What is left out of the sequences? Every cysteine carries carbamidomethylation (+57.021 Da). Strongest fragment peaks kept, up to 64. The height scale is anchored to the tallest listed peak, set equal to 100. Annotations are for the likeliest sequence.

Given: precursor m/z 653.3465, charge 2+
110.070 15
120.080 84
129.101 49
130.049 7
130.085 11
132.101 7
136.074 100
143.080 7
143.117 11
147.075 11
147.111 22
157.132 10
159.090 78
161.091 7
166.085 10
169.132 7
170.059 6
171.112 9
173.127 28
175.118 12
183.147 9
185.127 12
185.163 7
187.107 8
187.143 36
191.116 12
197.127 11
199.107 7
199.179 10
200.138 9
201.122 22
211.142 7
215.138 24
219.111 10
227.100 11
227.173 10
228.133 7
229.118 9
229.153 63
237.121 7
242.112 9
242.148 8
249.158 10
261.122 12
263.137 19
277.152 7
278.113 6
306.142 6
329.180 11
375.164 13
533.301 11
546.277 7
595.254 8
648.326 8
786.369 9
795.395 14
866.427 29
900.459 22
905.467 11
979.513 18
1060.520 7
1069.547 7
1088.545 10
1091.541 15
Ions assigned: 129.101: y1-H2O | 130.085: y1-NH3 | 147.111: y1 | 159.090: Imm-W | 187.143: a2 | 197.127: b2-H2O | 215.138: b2 | 229.153: y2-NH3 | 546.277: y9^2 | 905.467: y8 | 1091.541: y9
Candidate: TLWDKVMEGVK (prob. 70%)
Observed mass: 1304.678 Da

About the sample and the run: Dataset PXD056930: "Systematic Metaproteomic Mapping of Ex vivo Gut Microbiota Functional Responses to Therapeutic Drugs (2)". Sample conditions: organism: human gut metagenome; material: feces (ex vivo cultured gut microbiota). Digestion was done with trypsin. MS instrument: Orbitrap Exploris 480 | fragmentation: HCD.